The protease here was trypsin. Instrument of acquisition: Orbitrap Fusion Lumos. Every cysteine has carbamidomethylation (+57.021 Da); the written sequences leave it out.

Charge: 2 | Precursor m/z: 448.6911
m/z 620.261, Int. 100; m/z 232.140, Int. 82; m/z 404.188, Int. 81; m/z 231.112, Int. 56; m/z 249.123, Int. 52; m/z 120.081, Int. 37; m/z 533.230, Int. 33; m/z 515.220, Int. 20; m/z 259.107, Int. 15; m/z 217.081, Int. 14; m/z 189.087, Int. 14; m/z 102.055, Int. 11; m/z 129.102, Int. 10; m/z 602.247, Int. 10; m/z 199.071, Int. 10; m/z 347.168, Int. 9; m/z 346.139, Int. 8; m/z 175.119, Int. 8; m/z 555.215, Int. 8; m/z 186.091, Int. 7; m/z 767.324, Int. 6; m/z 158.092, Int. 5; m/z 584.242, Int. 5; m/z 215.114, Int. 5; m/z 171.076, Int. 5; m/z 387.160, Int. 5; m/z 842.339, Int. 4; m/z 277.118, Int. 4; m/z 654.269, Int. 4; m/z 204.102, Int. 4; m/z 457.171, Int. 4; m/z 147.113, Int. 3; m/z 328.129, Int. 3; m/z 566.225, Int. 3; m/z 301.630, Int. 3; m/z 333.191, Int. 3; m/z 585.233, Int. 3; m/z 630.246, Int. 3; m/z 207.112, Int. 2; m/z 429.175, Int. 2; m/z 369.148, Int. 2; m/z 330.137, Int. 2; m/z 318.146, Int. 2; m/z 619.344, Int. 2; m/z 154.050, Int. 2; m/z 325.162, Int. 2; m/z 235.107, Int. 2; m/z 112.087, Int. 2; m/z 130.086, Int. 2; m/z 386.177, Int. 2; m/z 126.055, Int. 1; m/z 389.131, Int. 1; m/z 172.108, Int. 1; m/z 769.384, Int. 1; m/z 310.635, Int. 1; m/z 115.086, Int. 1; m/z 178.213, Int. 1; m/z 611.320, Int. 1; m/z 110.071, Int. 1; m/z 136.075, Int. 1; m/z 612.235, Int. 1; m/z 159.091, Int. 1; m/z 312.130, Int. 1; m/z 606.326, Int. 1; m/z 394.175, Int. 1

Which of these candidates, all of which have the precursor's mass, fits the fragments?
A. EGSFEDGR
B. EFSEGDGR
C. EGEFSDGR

Select B (EFSEGDGR). b and y ion matches: 4 for A, 9 for B and 4 for C.

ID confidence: 0.99
Annotated peaks:
- 102.055: a1
- 112.087: immonium R-17
- 120.081: immonium F
- 158.092: y1-17
- 175.119: y1
- 189.087: int(SE-28)
- 199.071: int(SE-18)
- 207.112: int(FS-28)
- 215.114: y2-17
- 217.081: int(SE)
- 232.140: y2
- 235.107: int(FS)
- 249.123: a2
- 259.107: b2-18
- 277.118: b2
- 301.630: y6-18(2+)
- 310.635: y6(2+)
- 330.137: y3-17
- 346.139: b3-18
- 347.168: y3
- 386.177: y4-18
- 387.160: y4-17
- 389.131: int(SEGD)
- 404.188: y4
- 515.220: y5-18
- 533.230: y5
- 602.247: y6-18
- 620.261: y6
- 767.324: y7